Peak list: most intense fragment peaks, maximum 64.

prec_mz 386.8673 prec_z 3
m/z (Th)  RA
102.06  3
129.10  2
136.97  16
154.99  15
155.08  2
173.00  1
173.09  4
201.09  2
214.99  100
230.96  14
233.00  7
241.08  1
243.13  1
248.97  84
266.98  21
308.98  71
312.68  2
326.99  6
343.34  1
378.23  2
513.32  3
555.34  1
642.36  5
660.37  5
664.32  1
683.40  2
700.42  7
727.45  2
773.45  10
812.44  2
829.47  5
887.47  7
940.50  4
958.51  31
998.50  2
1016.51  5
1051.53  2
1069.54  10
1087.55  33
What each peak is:
immonium E 102.06
a2 173.09
b2 201.09
y5-NH3 555.34
y6-NH3 683.40
y6 700.42
y7-NH3 812.44
y7 829.47
y8-H2O 940.50
y8 958.51
b9-H2O 1051.53
b9 1069.54
y9 1087.55
Likeliest peptide: AEEEQRRLGA
Assignment confidence: 99%
Modifications: none
Molecular formula: C46H79N17O18
Monoisotopic mass: 1157.5789 Da
Precursor mass error: +1.0 ppm
Intensity explained: 21%
Cleavages seen: 5 of 9
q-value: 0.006
Taxon: Homo sapiens

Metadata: Sample from Homo sapiens. Conditions of this sample: strain: HCT116; material: colon cancer cells. Enzyme field: none; sample not digested. Instrument: Orbitrap Fusion Lumos.